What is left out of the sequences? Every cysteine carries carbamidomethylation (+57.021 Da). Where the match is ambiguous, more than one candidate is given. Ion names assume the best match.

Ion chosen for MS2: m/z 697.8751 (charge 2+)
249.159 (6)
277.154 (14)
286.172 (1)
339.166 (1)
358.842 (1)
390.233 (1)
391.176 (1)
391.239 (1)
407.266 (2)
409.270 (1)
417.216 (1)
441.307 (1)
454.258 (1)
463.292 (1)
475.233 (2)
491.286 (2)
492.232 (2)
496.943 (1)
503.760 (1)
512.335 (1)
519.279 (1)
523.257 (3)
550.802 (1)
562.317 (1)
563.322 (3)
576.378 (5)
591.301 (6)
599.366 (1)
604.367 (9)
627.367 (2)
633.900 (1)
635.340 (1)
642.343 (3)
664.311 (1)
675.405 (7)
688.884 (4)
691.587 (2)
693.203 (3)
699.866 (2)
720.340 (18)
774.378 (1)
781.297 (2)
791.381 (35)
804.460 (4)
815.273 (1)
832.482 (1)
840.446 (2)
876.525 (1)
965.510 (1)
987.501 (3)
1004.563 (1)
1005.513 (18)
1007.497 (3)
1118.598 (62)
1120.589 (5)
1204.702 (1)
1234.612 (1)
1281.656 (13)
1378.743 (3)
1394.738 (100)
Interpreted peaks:
* 391.176 = y3 +DEK
* 492.232 = y4 +T
* 591.301 = y5 +V
* 720.340 = y6 +E
* 791.381 = y7 +A
* 1005.513 = y8 +K(hib)
* 1118.598 = y9 +L
* 1281.656 = y10 +Y
* 277.154 = b2 +IY
* 390.233 = b3 +L
* 604.367 = b4 +K(hib)
* 675.405 = b5 +A
* 804.460 = b6 +E
* 1004.563 = b8 +VT
* 987.501 = y8-H2O
* 550.802 = y9-H2O^2
* 249.159 = a2
* 576.378 = a4
* 1394.738 = p
* 491.286 = YLK(hib) internal
Plausible peptides:
1. IYLK(hib)AEVTDEK: fairly high
Modifications: hydroxyisobutyrylation on K4
Elemental formula: C63H103N13O22
Calculated monoisotopic mass: 1393.7341 Da
Intensity explained: 81%
Order not fixed by the main ion series: D9-K11

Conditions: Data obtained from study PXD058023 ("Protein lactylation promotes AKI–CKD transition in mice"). Origin (species): Mus musculus. Recorded for this sample: material: kidney. Cleavage enzyme: trypsin. The instrument used was timsTOF Pro. Note that fragments of known charge are reported as if singly charged.